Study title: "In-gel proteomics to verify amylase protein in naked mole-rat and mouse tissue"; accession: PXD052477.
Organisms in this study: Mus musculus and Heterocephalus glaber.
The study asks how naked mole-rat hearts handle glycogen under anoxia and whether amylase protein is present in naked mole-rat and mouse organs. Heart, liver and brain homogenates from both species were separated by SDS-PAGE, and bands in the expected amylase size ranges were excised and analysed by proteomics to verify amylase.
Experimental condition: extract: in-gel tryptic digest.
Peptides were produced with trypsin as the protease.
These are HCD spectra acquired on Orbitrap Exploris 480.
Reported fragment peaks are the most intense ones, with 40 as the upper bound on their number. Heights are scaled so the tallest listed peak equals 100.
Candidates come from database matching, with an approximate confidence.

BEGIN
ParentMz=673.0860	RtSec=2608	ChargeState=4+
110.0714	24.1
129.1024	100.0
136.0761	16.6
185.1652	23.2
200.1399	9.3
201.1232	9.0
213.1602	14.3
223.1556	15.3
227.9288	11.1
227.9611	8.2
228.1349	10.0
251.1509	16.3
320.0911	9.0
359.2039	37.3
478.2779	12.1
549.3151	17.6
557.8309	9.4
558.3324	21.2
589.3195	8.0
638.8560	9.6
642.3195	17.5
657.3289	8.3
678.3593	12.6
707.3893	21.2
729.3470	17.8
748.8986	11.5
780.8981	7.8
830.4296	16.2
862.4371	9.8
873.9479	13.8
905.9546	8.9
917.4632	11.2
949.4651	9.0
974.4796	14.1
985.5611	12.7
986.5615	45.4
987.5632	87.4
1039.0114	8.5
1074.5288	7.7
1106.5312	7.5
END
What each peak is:
110.0714  imm. H
707.3893  y11^2
549.3151  b5
136.0761  imm. Y
251.1509  b2
223.1556  a2
873.9479  y14-64^2
678.3593  b6
478.2779  b4
917.4632  y15-64^2
862.4371  y13^2
638.8560  y10^2
949.4651  y15^2
905.9546  y14^2
589.3195  y9^2
780.8981  y12^2
1074.5288  y18-64^2
1106.5312  y18^2
Putative peptide: HLNLAENSSYM(ox)HVYRELEQAIR
Estimated confidence: secure, 99%
Calculated mass: 2688.3078 Da; Error: +2.6 ppm; Observed mass: 2688.315 Da; Order not shown by the fragments: H1-L2, N3-L4, Y14-R22